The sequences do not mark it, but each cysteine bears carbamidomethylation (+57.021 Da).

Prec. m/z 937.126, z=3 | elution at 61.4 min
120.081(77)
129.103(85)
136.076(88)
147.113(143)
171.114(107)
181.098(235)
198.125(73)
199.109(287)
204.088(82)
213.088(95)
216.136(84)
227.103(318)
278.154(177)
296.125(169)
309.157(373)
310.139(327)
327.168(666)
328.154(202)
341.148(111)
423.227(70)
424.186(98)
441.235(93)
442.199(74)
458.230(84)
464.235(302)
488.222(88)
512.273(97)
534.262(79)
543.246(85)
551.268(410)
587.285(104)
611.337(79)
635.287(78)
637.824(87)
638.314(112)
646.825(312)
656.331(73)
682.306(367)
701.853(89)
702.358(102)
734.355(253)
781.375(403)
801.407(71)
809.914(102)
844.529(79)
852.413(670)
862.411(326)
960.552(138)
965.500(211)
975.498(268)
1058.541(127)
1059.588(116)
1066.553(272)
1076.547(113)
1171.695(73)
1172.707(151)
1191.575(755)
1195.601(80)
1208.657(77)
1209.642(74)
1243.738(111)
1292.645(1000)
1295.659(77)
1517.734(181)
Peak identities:
147.113,y1 +K
278.154,y2 +M
464.235,y3 +W
551.268,y4 +S
682.306,y5 +M
781.375,y6 +V
852.413,y7 +A
965.500,y8 +I
1066.553,y9 +T
1195.601,y10 +E
1292.645,y11 +P
646.825,y11++
809.914,y14++ +PTQ
488.222,b4
635.287,b5 +F
734.355,b6 +V
862.411,b7 +Q
975.498,b8 +I
1076.547,b9 +T
1191.575,b10 +D
1517.734,b13 +PTQ
129.103,y1-H2O
637.824,y11-H2O++
638.314,y11-NH3++
701.853,y12-H2O++
1058.541,b9-H2O
171.114,internal AV
181.098,internal PT-H2O
199.109,internal PT
213.088,internal PD
227.103,internal PE
309.157,internal PTQ-H2O
310.139,internal PET-H2O
327.168,internal PTQ
328.154,internal PET
341.148,internal PDQ
441.235,internal PETI
458.230,internal QITD
512.273,internal PETIA
587.285,internal PDQFV
120.081,imm. F
702.358,y12-H2O++ isotope
Candidate: FPDQFVQITDPTQPETIAVMSWMK, very strong
Chemical formula: C128H193N29O38S2; Explained intensity: 84%; Cleavages seen: 18 of 23; Source protein: Carboxypeptidase D (CPD, O75976); Observed mass: 2808.356 Da; Order not shown by the fragments: F1-Q4, P11-Q13

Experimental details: Origin (species): Homo sapiens. The technique used to fragment the peptides was HCD.